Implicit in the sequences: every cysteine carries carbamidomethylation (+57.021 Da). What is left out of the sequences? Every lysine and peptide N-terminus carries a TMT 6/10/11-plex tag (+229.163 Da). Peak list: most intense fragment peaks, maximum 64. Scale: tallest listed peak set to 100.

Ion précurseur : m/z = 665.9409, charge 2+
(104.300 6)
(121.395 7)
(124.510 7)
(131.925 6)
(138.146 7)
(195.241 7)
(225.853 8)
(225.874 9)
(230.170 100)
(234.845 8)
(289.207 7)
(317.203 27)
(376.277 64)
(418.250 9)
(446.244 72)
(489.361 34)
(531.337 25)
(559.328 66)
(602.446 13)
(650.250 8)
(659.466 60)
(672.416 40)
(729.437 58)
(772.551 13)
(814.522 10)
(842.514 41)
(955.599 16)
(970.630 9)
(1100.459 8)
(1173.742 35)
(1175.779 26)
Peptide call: SELLGLLK - near certain, 99%
Modified residues: only the fixed ones; Molecular formula: C56[13C]8H113N11[15N]2O16; Monoisotopic mass: 1329.8637 Da; Mass error: +2.6 ppm; Share of listed intensity explained: 81%; Bonds covered: 7 of 7; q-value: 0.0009; Organism: Homo sapiens; Observed mass: 1329.867 Da; Residues whose order the peaks leave open: none
Marked peaks: 376.277 y1+, 489.361 y2+, 602.446 y3+, 659.466 y4+, 772.551 y5+, 317.203 b1+, 446.244 b2+, 559.328 b3+, 672.416 b4+, 729.437 b5+, 842.514 b6+, 955.599 b7+, 289.207 a1+, 418.250 a2+, 531.337 a3+, 814.522 a6+, 230.170 cleaved tag

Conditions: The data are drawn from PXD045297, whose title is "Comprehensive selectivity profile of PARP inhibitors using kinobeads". Taxonomy: Homo sapiens. Digest: trypsin.